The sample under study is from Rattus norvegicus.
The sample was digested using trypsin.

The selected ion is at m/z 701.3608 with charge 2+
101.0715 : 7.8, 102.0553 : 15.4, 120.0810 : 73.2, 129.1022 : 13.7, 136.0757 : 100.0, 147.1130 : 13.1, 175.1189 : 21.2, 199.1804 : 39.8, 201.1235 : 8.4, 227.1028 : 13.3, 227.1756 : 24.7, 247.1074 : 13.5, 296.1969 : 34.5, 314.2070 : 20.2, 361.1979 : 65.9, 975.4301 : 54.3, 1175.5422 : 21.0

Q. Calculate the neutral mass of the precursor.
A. 1400.707 Da [(m/z − 1.00728) × 2].

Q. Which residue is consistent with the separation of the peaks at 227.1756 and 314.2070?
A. Gap: 87.0314 | Match: serine (S) | Residue mass: 87.0320

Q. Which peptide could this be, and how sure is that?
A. ILSLPESWDWR
P(correct): 99%

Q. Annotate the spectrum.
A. [(102.0553, "immonium E"), (175.1189, "y1"), (199.1804, "a2"), (201.1235, "int(LS)"), (227.1028, "int(PE)"), (227.1756, "b2"), (296.1969, "b3-H2O"), (314.2070, "b3"), (361.1979, "y2"), (975.4301, "y7"), (1175.5422, "y9")]